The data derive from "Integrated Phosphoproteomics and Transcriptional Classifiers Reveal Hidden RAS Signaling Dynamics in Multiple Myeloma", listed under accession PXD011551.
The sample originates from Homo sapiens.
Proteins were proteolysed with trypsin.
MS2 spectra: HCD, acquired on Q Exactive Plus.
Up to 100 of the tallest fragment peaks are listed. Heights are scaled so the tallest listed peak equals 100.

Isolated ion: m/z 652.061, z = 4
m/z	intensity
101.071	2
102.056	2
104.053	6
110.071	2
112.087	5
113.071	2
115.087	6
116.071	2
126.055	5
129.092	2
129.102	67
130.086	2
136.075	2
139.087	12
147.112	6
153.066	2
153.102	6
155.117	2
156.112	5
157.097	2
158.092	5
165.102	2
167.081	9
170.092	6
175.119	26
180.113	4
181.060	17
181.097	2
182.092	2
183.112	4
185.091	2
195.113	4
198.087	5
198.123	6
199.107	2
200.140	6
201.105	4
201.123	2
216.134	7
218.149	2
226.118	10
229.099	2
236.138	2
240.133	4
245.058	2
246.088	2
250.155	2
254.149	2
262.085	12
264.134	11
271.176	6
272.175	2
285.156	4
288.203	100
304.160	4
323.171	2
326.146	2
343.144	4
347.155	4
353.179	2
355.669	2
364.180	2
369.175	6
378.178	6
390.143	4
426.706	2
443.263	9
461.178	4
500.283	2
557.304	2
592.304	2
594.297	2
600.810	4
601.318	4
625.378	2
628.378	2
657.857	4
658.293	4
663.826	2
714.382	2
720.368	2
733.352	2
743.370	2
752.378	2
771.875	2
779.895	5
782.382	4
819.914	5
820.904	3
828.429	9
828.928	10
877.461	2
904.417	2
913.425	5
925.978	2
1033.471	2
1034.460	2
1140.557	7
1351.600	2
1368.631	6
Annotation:
* 175.119 = y(1)
* 288.203 = y(2)
* 500.283 = y(4)
* 628.378 = y(5)
* 600.810 = y(10)++
* 714.382 = y(12)++
* 779.895 = y(13)++
* 828.429 = y(14)++
* 262.085 = b(2)
* 390.143 = b(3)
* 461.178 = b(4)
* 158.092 = y(1)-NH3
* 271.176 = y(2)-NH3
* 592.304 = y(10)-NH3++
* 819.914 = y(14)-NH3++
* 198.087 = b(2)-CH4SO
* 245.058 = b(2)-NH3
* 326.146 = b(3)-CH4SO
* 658.293 = b(6)-H3PO4
* 378.178 = b(7)-H3PO4++
* 426.706 = b(8)-H3PO4++
* 285.156 = int. NLG
* 343.144 = int. PMN
* 101.071 = Imm-Q
* 104.053 = Imm-M
* 112.087 = Imm-R-NH3
* 601.318 = y(10)++ isotope
* 828.928 = y(14)++ isotope
Proposed peptides:
#1 NM[+15.9949]QAKS[+79.9663]PPPMNLGMNNRKPDLR - 99%
Matched intensity: 42%
Bonds covered: 11 of 21
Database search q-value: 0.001
Protein: Myocyte-specific enhancer factor 2C (MEF2C, Q06413)
Protein's organism: Homo sapiens
Neutral mass: 2604.215 Da
Order not fixed by the main ion series: N1-M2, K5-P8, N11-L12, G13-R17, P19-D20